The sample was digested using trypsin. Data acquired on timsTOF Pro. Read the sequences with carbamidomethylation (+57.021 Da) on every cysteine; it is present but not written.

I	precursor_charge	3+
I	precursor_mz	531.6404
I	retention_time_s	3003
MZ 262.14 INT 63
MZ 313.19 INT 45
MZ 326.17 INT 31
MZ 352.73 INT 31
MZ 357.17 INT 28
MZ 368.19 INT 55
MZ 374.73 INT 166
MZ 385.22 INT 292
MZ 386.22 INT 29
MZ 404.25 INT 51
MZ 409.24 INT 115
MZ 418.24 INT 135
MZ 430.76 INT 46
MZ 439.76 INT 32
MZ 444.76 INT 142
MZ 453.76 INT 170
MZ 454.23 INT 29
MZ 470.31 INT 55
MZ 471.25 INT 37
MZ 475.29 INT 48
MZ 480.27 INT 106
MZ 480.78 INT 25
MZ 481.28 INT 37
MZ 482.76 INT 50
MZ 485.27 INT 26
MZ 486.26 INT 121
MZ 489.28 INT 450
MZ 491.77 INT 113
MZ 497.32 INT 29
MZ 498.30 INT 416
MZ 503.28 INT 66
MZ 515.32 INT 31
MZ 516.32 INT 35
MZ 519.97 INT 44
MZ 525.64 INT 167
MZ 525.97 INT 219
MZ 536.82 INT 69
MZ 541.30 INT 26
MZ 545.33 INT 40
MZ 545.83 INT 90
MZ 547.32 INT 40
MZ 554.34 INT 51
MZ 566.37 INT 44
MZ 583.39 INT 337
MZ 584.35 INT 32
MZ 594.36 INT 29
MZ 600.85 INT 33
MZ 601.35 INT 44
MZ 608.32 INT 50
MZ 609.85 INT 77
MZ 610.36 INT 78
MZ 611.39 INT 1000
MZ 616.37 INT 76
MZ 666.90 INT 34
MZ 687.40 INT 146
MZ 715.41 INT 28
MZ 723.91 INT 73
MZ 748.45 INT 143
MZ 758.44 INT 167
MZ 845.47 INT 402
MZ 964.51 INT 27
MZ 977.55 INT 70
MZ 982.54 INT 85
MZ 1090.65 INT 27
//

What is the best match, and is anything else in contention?
RLDLIHSAAIQLDK (very high, 99%)

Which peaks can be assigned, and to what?
262.14 is y2+; 313.19 is internal AIQ; 368.19 is b3-NH3+; 374.73 is b6++; 385.22 is b3+; 409.24 is b7-H2O++; 418.24 is b7++; 444.76 is b8-H2O++; 453.76 is b8++; 470.31 is a4+; 480.27 is b9-H2O++; 481.28 is b4-NH3+; 482.76 is y9-H2O++; 485.27 is y4-H2O+; 486.26 is y4-NH3+; 489.28 is b9++; 491.77 is y9++; 498.30 is b4+; 503.28 is y4+; 525.64 is prec-H2O+++; 525.97 is prec-NH3+++; 536.82 is b10-H2O++; 545.83 is b10++; 583.39 is a5+; 594.36 is b5-NH3+; 600.85 is b11-H2O++; 601.35 is b11-H2O++ isotope; 609.85 is b11++; 610.36 is b11++ isotope; 611.39 is b5+; 616.37 is y5+; 687.40 is y6+; 723.91 is b13++; 748.45 is b6+; 758.44 is y7+; 845.47 is y8+; 977.55 is b9+; 982.54 is y9+; 1090.65 is b10+

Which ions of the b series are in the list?
b3, b4, b5, b6, b7, b8, b9, b10, b11 and b13.

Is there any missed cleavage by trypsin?
After R1; 1 in total.

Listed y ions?
y2, y4, y5, y6, y7, y8 and y9.